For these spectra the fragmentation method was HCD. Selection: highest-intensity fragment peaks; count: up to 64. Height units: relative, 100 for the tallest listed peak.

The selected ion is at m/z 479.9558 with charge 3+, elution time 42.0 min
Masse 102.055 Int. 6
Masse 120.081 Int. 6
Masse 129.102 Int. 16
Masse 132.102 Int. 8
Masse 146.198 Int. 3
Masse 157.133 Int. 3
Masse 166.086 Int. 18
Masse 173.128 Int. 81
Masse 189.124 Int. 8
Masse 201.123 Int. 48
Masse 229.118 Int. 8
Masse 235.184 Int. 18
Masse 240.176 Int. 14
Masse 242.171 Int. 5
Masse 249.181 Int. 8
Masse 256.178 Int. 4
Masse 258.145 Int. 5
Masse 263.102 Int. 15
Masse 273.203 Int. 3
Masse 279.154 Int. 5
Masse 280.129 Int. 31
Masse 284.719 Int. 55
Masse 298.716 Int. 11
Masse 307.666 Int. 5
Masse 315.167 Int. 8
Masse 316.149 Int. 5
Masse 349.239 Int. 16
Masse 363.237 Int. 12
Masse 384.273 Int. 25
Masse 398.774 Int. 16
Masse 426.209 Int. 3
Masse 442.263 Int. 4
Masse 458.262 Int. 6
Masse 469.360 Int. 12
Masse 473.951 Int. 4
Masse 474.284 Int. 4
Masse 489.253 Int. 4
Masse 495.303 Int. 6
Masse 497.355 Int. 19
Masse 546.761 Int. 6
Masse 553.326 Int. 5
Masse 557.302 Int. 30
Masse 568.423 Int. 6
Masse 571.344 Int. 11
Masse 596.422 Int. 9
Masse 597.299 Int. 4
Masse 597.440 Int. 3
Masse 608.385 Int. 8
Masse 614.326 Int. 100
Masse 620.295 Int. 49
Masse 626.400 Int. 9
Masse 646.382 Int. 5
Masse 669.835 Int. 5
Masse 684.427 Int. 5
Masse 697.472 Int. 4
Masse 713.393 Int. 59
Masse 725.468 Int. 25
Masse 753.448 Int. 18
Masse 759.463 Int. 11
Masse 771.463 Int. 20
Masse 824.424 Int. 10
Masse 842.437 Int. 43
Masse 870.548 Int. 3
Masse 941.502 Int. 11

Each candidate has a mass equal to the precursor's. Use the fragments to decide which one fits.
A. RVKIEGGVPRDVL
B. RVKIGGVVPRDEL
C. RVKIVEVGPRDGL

RVKIVEVGPRDGL, candidate C. Count the b and y ions that match: 7 for A, 7 for B and 17 for C.

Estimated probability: 99%
Identified fragments: y6 at 614.326, y7 at 713.393, int VE-CO at 201.123, y8 at 842.437, y5 at 557.302, b3 at 384.273, b6 at 725.468, b4 at 497.355, b4-H2O 2+ at 240.176, a4 at 469.360, b6 2+ at 363.237, y9 at 941.502, b5 2+ at 298.716, y8-H2O at 824.424, b5 at 596.422, b4 2+ at 249.181, y2 at 189.124, int VE at 229.118, y1 at 132.102, b2-NH3 2+ at 120.081, imm(E) at 102.055, y5 2+ at 279.154, y6 2+ at 307.666, b2 at 256.178, precursor-NH3 3+ at 474.284, a6 at 697.472, precursor-H2O 3+ at 473.951, y6-NH3 at 597.299, int GPRD at 426.209